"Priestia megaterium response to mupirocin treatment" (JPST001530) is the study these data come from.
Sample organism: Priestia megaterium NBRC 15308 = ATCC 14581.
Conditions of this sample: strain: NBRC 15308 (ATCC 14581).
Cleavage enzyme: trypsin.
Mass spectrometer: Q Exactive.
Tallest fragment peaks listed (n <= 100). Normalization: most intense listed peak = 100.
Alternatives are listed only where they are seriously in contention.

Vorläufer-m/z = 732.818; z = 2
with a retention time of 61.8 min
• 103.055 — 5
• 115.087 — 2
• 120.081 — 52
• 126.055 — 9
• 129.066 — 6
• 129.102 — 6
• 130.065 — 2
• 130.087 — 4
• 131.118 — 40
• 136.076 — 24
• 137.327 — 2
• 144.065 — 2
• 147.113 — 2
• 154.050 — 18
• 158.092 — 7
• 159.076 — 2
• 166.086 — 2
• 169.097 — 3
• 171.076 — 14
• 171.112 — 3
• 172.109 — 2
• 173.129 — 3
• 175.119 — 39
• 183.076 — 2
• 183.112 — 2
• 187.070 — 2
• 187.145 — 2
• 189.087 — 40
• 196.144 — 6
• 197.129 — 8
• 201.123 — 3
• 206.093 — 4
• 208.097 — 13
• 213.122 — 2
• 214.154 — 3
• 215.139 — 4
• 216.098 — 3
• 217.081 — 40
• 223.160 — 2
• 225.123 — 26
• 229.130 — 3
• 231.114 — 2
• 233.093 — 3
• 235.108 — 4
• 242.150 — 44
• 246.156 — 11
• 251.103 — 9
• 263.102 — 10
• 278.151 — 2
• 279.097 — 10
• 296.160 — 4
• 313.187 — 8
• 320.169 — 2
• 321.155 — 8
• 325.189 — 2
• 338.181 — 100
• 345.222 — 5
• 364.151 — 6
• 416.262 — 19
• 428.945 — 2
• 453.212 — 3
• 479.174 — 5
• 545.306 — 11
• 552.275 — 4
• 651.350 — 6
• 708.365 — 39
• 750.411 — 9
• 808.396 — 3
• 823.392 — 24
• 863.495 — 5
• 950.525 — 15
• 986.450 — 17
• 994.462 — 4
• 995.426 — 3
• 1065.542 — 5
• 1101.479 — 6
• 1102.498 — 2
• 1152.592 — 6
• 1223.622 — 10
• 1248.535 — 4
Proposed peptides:
  SEFDYDYEAVAR	confident, 99%
Mods: none
Elemental formula: C65H89N15O24
Matched intensity: 51%
Precursor neutral mass: 1463.621 Da
Stretches of unproven order: S1-E2
Peaks accounted for: 120.081 [immonium F], 242.150 [internal AVA], 217.081 [b2], 189.087 [a2], 175.119 [y1], 708.365 [y6], 136.076 [immonium Y], 823.392 [y7], 416.262 [y4], 986.450 [y8], 246.156 [y2], 545.306 [y5], 279.097 [internal DY], 263.102 [internal FD], 251.103 [internal DY-CO], 158.092 [y1-NH3], 364.151 [b3], 1101.479 [y9], 479.174 [b4], 345.222 [y3], 1248.535 [y10], 235.108 [internal FD-CO], 171.112 [internal AV], 229.130 [y2-NH3]